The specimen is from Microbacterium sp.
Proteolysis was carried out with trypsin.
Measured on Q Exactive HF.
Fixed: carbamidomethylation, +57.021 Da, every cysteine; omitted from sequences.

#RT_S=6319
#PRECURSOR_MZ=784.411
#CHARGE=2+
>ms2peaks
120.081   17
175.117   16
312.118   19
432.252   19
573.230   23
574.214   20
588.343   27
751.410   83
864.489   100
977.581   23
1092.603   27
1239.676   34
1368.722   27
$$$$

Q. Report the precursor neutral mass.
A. Evaluating 2 × (m/z − 1.00728) gives 1566.807 Da.

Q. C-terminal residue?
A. That is arginine (R).

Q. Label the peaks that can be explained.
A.
864.49  y8
751.41  y7
1239.68  y11
1092.60  y10
1368.72  y12
588.34  y6
573.23  b5-18
977.58  y9
574.21  b5-17
432.25  y4
312.12  b3-17
120.08  F immonium
175.12  y1

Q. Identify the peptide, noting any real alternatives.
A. QAEFDILYGVGISR
How sure: 0.99
Runners-up: none in contention

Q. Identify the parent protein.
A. Protein RecA (recA, A0A2T7WWK4, Microbacterium testaceum), residues 258 to 271; it is shared, with other genes numbering 1.

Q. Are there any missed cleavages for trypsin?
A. Zero missed sites.

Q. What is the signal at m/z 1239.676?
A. m/z 1239.676 is labelled y11, which refers to the last 11 residues (FDILYGVGISR), charge 1+.